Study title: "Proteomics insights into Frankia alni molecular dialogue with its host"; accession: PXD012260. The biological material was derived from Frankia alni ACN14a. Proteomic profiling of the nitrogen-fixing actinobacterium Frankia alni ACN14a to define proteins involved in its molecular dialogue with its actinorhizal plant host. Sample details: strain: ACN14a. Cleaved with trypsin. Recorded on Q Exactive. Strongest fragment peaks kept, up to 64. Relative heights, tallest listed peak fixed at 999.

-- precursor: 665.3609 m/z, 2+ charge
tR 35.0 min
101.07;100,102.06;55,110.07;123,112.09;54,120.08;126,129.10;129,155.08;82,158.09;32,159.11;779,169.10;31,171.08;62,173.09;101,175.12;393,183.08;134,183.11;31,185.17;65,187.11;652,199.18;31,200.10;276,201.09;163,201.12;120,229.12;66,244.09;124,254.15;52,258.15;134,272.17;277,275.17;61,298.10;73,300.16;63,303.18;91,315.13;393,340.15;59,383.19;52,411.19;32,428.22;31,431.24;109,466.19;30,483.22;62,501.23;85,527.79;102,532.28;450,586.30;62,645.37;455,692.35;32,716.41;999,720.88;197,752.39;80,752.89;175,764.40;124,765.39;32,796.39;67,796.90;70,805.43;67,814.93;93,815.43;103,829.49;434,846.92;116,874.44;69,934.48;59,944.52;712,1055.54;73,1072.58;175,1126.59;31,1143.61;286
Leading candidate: SVAQDIALTQQR
Assignment confidence: 0.99
Mods: none | Molecular formula: C55H96N18O20 | Monoisotopic mass: 1328.7048 Da | Precursor mass error: +1.8 ppm | Bonds covered: 10 of 11 | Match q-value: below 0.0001 | From protein: DUF305 domain-containing protein (FRAAL6297, Q0RCA7) | Protein's organism: Frankia alni | Stretches of unproven order: S1-V2
What each peak is: 101.07 [immonium Q], 112.09 [immonium R-NH3], 158.09 [y1-NH3], 159.11 [a2], 169.10 [b2-H2O], 175.12 [y1], 187.11 [b2], 200.10 [int(AQ)], 201.12 [int(DI-CO)], 229.12 [int(DI)], 244.09 [int(QD)], 258.15 [b3], 300.16 [int(DIA)], 303.18 [y2], 315.13 [int(AQD)], 428.22 [int(AQDI)], 431.24 [y3], 483.22 [b5-H2O], 501.23 [b5], 527.79 [y9-H2O(2+)], 532.28 [y4], 645.37 [y5], 716.41 [y6], 829.49 [y7], 944.52 [y8], 1055.54 [y9-NH3], 1072.58 [y9], 1126.59 [y10-NH3], 1143.61 [y10]